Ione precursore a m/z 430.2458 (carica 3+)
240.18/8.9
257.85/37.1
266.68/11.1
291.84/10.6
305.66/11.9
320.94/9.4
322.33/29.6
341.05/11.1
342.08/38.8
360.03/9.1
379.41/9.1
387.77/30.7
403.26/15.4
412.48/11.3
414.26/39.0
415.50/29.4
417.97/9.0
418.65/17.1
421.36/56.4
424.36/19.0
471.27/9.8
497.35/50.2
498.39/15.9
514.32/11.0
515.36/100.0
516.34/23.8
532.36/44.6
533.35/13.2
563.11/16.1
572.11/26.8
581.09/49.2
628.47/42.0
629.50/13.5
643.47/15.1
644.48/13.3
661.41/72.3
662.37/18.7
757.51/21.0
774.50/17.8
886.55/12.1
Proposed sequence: RGSLTLEEKQK (prob. 99%)
Formula: C54H97N17O19
Bonds covered: 6 of 10
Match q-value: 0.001
Protein: SCY1-like protein 2 (Scyl2, Q8CFE4)
Organism: Mus musculus
Order not fixed by the main ion series: R1-L4, K9-Q10
Assignments:
240.18/8.9 (?)
257.85/37.1 (?)
266.68/11.1 (y4(2+))
291.84/10.6 (?)
305.66/11.9 (?)
320.94/9.4 (?)
322.33/29.6 (?)
341.05/11.1 (?)
342.08/38.8 (?)
360.03/9.1 (?)
379.41/9.1 (b7(2+))
387.77/30.7 (y6(2+))
403.26/15.4 (y3)
412.48/11.3 (?)
414.26/39.0 (b4)
415.50/29.4 (?)
417.97/9.0 (?)
418.65/17.1 (?)
421.36/56.4 (?)
424.36/19.0 (precursor-H2O(3+))
471.27/9.8 (?)
497.35/50.2 (b5-H2O)
498.39/15.9 (b5-H2O 13C)
514.32/11.0 (y4-H2O)
515.36/100.0 (b5)
516.34/23.8 (b5 13C)
532.36/44.6 (y4)
533.35/13.2 (y4 13C)
563.11/16.1 (?)
572.11/26.8 (b10(2+))
581.09/49.2 (?)
628.47/42.0 (b6)
629.50/13.5 (b6 13C)
643.47/15.1 (?)
644.48/13.3 (?)
661.41/72.3 (y5)
662.37/18.7 (y5 13C)
757.51/21.0 (b7)
774.50/17.8 (y6)
886.55/12.1 (b8)

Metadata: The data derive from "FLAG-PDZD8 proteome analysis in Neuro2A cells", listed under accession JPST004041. The specimen is from Mus musculus. Sample conditions: strain: Neuro2A; material: cells; extract: anti-FLAG immunoprecipitate, SDS-PAGE. Proteins were cut into peptides with trypsin. MS used: LTQ Orbitrap. Fragment m/z values are accurate only to about 0.5.